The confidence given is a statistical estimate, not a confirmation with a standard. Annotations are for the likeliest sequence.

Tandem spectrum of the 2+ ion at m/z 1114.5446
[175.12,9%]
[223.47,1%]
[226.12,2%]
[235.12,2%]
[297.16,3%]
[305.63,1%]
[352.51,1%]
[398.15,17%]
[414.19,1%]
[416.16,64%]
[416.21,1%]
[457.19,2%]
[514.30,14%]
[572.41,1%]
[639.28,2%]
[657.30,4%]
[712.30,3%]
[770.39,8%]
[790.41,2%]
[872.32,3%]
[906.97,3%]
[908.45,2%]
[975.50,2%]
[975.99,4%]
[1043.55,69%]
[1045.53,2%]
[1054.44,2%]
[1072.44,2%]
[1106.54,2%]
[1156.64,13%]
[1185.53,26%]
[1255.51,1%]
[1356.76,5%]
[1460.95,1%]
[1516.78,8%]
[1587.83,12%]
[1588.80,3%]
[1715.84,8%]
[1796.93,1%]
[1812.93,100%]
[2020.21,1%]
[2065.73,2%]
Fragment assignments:
175.12 y1
226.12 int PQ
235.12 int HP
297.16 int PQA
398.15 b3-H2O
416.16 b3
457.19 int PQAC[Carbamidomethyl]
514.30 y4
657.30 int PQAC[Carbamidomethyl]SI
712.30 b6
790.41 y6
872.32 b7
906.97 y16++
975.50 y17++
1043.55 y9
1054.44 b9-H2O
1072.44 b9
1156.64 y10
1185.53 b10
1356.76 y12
1516.78 y13
1587.83 y14
1812.93 y16
Ranked matches:
#1 DYHPQAC[Carbamidomethyl]SIIPGVFEPIER: 0.99
PTMs: carbamidomethylation on C7 | Precursor error: +0.7 ppm | Bonds covered: 10 of 18 | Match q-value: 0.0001 | Protein match: Putative electron transfer flavoprotein, subunit alpha (etfA, A0A060HFD4) | Species: Nitrososphaera viennensis | Order not shown by the fragments: D1-Y2, P4-Q5, S8-I9, P11-V13, F14-E15, P16-E18

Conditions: Material from Nitrososphaera viennensis EN76 was analysed. Sample details: strain: EN76; material: cells; treatment: copper limitation (TETA chelator); time: 13 days; extract: TRIzol protein extract. Digestion of the proteins employed trypsin. Spectra from Q Exactive Plus. Where isotope peaks gave a fragment's charge, it was converted to its singly charged m/z.